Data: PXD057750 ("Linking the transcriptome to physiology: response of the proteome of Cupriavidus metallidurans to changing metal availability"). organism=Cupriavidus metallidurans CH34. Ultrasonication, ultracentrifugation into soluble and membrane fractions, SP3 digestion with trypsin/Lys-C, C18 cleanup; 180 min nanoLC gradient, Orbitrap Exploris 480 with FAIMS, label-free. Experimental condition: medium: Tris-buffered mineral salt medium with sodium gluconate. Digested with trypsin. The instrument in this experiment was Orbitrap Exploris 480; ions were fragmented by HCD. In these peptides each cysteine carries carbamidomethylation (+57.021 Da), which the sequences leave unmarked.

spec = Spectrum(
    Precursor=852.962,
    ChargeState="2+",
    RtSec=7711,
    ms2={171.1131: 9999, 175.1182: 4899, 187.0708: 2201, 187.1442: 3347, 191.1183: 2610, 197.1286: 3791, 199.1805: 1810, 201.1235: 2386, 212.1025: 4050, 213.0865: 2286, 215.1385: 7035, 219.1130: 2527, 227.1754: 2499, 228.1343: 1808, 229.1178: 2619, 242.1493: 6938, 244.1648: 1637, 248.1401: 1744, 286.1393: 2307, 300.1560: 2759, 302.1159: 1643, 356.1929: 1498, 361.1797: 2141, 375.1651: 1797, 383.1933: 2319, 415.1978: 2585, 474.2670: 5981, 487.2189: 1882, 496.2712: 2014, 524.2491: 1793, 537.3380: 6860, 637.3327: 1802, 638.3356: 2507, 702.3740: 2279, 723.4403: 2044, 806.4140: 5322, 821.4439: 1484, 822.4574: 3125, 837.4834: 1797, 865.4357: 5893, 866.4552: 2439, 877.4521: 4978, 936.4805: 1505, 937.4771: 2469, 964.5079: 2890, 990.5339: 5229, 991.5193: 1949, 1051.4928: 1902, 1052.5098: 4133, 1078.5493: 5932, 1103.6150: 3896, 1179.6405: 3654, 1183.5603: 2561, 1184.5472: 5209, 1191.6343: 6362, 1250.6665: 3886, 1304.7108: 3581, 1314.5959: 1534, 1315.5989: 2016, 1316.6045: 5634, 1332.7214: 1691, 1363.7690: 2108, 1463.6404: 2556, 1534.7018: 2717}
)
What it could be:
  GELTLLNVYLDTPTR (99%)
Modified residues: none | Chemical formula: C76H125N19O25 | Calculated mass: 1703.9094 Da | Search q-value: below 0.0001 | Species: Cupriavidus metallidurans | Observed mass: 1703.909 Da
Peak assignments: 175.1182 (y1), 187.0708 (b2), 300.1560 (b3), 356.1929 (y3-17), 383.1933 (b4-18), 474.2670 (y4), 496.2712 (b5-18), 702.3740 (y6), 822.4574 (b8-18), 865.4357 (y7), 964.5079 (y8), 1078.5493 (y9), 1191.6343 (y10), 1304.7108 (y11), 1332.7214 (b12)